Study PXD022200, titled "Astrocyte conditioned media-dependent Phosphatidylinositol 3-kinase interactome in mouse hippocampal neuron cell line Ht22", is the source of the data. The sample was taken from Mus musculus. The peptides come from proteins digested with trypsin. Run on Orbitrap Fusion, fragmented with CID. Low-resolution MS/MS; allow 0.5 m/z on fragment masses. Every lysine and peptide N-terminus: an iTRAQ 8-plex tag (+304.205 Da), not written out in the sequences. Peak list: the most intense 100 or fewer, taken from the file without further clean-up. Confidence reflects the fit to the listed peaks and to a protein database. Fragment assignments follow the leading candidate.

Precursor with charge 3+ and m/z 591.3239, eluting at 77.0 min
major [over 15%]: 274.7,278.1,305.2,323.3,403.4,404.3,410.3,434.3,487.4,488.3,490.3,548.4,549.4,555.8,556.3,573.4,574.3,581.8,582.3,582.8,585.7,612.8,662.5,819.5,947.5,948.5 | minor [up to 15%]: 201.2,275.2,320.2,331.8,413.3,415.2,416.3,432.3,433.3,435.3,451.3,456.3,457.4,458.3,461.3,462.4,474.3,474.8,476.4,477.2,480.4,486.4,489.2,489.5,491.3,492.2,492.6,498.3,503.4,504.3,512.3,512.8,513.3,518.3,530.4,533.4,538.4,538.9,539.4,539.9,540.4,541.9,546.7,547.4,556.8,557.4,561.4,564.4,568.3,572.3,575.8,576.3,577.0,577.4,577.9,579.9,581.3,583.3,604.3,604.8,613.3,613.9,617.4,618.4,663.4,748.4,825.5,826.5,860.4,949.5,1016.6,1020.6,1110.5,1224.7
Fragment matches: 451.3 y1 +K, 548.4 y2 +P, 662.5 y3 +N, 331.8 y3^2+, 825.5 y4 +Y, 413.3 y4^2+, 477.2 y5^2+ +Q, 512.8 y6^2+ +A, 748.4 b4, 819.5 b5 +A, 410.3 b5^2+, 947.5 b6 +Q, 474.3 b6^2+, 1110.5 b7 +Y, 555.8 b7^2+, 433.3 y1-18, 434.3 y1-17, 617.4 b3-18, 274.7 y2^2+ or b2^2+, 612.8 b8^2+ or y8^2+, 585.7 p-18^3+, 435.3 y1-17 M+1, 549.4 y2 M+1, 663.4 y3 M+1, 826.5 y4 M+1, 948.5 b6 M+1
Best candidate: NESLAQYNPK
ID confidence: 99%
Also possible: none close
Calculated monoisotopic mass: 1770.9726 Da
Intensity explained: 38%
Bond coverage: 6 of 9
Protein match: Phosphatidylinositol 3-kinase regulatory subunit alpha (Pik3r1, P26450)
Protein positions: 410-419
Neutral mass: 1770.950 Da